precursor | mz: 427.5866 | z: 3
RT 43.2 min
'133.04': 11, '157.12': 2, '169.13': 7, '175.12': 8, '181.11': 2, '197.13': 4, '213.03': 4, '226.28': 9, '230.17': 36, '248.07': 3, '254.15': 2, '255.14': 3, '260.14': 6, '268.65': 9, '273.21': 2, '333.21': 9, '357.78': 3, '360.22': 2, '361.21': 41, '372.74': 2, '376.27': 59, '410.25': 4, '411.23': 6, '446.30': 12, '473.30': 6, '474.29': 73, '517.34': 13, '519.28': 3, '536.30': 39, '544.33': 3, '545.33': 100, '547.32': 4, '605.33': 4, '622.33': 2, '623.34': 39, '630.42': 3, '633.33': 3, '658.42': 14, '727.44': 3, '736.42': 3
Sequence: (+229.16)-MLALSC(+57.02)K(+229.16)
Match confidence: firm, 99%
Modified residues: a TMT 6/10/11-plex tag on the N-terminus, carbamidomethylation on C6 and a TMT 6/10/11-plex tag on K7
Explained intensity: 86%
Taxon: Homo sapiens
Fragment ions:
- 376.27: y1
- 536.30: y2
- 268.65: y2(2+)
- 623.34: y3
- 736.42: y4
- 361.21: b1
- 474.29: b2
- 545.33: b3
- 658.42: b4
- 519.28: y2-17
- 260.14: y2-17(2+)
- 605.33: y3-18
- 727.44: b5-18
- 333.21: a1
- 446.30: a2
- 517.34: a3
- 630.42: a4
- 248.07: SC(+57.02) internal
- 133.04: imm(C(cam))
- 230.17: cleaved tag

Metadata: Source species: Homo sapiens. Sample conditions: strain: SaOS-2; material: osteosarcoma cells; tmt mix: MST4 overexpression and empty vector control, three replicates each. Protease: trypsin. Fragmentation by HCD; spectra measured on Orbitrap Fusion.